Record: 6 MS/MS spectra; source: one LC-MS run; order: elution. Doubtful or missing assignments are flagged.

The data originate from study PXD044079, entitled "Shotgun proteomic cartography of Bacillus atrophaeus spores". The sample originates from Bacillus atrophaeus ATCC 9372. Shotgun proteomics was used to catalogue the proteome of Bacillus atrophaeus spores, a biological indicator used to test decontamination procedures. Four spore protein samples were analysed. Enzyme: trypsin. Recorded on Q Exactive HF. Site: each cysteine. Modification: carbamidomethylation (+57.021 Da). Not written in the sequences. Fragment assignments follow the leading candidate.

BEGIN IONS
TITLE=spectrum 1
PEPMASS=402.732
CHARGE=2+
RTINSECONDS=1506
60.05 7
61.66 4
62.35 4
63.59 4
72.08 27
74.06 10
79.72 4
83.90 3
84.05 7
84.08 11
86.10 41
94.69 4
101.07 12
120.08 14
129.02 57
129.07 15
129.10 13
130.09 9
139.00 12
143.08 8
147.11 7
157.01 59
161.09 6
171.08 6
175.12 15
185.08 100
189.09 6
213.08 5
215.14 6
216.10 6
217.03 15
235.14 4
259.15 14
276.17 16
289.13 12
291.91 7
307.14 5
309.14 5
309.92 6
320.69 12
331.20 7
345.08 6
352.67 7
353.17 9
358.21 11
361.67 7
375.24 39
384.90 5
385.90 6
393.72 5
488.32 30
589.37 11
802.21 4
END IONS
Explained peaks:
S immonium	60.05
V immonium	72.08
T immonium	74.06
L/I immonium	86.10
a2+	101.07
b2+	129.07
y1+	175.12
b3+	216.10
y2+	276.17
y3-NH3+	358.21
y3+	375.24
p-H2O++	393.72
y4+	488.32
y5+	589.37
Best hit: AGSTLVTR
Match confidence: 99%

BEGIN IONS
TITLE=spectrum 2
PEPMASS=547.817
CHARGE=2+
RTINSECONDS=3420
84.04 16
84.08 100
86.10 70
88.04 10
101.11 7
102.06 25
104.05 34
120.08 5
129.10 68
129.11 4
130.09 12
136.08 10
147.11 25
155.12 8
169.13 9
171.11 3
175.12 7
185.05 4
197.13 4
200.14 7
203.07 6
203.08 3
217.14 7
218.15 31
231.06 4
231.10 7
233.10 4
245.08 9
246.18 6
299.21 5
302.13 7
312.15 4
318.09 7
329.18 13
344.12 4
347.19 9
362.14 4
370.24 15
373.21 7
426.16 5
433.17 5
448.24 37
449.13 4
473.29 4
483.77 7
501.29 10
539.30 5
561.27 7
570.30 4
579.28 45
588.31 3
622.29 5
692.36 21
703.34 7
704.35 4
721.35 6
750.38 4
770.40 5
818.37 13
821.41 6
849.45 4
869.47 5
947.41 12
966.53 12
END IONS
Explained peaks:
K-NH3 immonium	84.08
D immonium	88.04
a1+	101.11
F immonium	120.08
y1-H2O+	129.10
y1-NH3+	130.09
Y immonium	136.08
y1+	147.11
y2+	246.18
y8++	483.77
p-NH3++	539.30
b5-NH3+	570.30
b6+	750.38
y6+	770.40
b7+	849.45
y7+	869.47
y8+	966.53
Best hit: KPVDFYVVK
Match confidence: 90%

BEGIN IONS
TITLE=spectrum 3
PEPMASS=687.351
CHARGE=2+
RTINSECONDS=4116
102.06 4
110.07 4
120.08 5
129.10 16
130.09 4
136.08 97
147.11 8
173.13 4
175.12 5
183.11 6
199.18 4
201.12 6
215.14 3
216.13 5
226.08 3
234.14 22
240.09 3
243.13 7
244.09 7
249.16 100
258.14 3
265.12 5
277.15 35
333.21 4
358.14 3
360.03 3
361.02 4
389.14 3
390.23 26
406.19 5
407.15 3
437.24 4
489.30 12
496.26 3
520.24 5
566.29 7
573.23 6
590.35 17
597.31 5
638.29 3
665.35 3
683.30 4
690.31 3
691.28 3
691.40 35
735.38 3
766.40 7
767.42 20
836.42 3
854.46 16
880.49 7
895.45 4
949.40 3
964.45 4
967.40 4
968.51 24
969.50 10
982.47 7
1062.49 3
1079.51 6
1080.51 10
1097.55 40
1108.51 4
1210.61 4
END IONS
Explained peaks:
E immonium	102.06
y1-H2O+	129.10
y1-NH3+	130.09
Y immonium	136.08
y1+	147.11
internal-TV-CO	173.13
internal-TV-H2O	183.11
internal-TV	201.12
internal-LE-CO	215.14
y2-H2O+	216.13
internal-EN-H2O	226.08
y2+	234.14
internal-LE	243.13
internal-EN	244.09
a2+	249.16
internal-TVG	258.14
internal-YT	265.12
b2+	277.15
y3+	333.21
y4+	390.23
b3+	406.19
y5+	489.30
b4+	520.24
y6+	590.35
y11-NH3++	597.31
b5+	683.30
y7+	691.40
y8+	854.46
y9+	968.51
y10-NH3+	1080.51
y10+	1097.55
Best hit: YLENYTTVGVSK
Match confidence: 99%

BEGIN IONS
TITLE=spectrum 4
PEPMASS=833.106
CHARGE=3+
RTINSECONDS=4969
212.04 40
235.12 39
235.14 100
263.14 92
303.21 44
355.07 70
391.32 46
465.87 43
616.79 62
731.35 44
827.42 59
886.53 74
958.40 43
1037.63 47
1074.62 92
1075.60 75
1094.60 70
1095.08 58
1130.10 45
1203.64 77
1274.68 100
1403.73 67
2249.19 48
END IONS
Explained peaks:
y2+	303.21
b11++	616.79
p-NH3+++	827.42
y9+	1037.63
y20++	1130.10
Best hit: HTAPHVTLMDEIDVTNLVAHRK
Match confidence: 60%
Alternative assignments: something else [40%]

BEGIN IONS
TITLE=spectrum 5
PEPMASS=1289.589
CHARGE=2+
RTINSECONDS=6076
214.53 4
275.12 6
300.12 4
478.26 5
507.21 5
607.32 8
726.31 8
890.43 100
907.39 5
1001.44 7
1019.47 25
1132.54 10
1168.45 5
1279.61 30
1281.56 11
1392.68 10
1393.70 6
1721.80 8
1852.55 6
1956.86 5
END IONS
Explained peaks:
b3-H2O+	300.12
y4+	478.26
y5+	607.32
y8+	890.43
y9-H2O+	1001.44
y9+	1019.47
y10+	1132.54
b12-H2O+	1168.45
y11+	1279.61
b13-H2O+	1281.56
b17-CH4SO+	1721.80
Best hit: TSEYAASM[Oxidation]GGSQIFLEPGEEMTVK
Match confidence: 90%

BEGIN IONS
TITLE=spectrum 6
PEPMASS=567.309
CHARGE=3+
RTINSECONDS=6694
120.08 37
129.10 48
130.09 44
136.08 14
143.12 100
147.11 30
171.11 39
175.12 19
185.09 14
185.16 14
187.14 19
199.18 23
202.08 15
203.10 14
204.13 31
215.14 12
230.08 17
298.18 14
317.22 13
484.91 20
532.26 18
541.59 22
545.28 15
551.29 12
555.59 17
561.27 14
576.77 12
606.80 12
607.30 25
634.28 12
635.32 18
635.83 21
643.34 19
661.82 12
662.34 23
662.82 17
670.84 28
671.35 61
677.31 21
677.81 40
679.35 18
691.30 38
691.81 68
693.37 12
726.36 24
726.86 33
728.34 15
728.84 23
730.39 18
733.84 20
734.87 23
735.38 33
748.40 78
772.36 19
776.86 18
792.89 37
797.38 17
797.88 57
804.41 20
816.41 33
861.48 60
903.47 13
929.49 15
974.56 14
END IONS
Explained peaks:
F immonium	120.08
y1+	175.12
b2-H2O+	185.09
b2+	203.10
b3-H2O+	298.18
y5+	551.29
y11++	643.34
y6-NH3+	662.34
y6+	679.35
y7+	816.41
y8+	929.49
Best hit: TTLVDQLLHQAGTFR
Match confidence: 90%